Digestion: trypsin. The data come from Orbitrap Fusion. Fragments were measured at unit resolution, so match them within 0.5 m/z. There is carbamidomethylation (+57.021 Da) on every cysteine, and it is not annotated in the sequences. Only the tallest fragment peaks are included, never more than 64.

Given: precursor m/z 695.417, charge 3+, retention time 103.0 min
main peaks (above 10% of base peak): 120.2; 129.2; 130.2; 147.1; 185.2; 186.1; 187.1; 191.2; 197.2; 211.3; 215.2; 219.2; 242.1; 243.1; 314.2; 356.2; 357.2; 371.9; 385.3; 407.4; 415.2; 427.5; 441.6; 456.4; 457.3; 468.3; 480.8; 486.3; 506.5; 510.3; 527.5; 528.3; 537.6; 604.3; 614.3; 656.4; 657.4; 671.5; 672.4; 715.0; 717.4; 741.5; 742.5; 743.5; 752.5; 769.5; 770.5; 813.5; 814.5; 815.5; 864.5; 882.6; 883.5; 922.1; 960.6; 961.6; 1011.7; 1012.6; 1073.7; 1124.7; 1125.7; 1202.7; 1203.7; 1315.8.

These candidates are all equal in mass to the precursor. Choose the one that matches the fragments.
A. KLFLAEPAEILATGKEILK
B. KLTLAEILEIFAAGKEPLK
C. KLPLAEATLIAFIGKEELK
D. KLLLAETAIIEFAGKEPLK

Pick B, KLTLAEILEIFAAGKEPLK. The b and y ions that match come to 6 for A, 30 for B, 5 for C and 15 for D.

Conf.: 0.99
Peak identities: 147.1 (y1); 357.2 (y3); 486.3 (y4); 614.3 (y5); 671.5 (y6); 742.5 (y7); 371.9 (y7++); 813.5 (y8); 407.4 (y8++); 960.6 (y9); 480.8 (y9++); 1073.7 (y10); 537.6 (y10++); 1202.7 (y11); 1315.8 (y12); 715.0 (y13++); 922.1 (y17++); 456.4 (b4); 527.5 (b5); 656.4 (b6); 769.5 (b7); 385.3 (b7++); 882.6 (b8); 1011.7 (b9); 506.5 (b9++); 1124.7 (b10); 129.2 (y1-H2O); 468.3 (y4-H2O); 752.5 (b7-NH3); 242.1 (b2 or y2-H2O); 864.5 (b16++ or b8-H2O); 120.2 (immonium F); 657.4 (b6 M+1); 672.4 (y6 M+1); 743.5 (y7 M+1); 770.5 (b7 M+1); 814.5 (y8 M+1); 883.5 (b8 M+1); 961.6 (y9 M+1); 1012.6 (b9 M+1); 1125.7 (b10 M+1); 1203.7 (y11 M+1)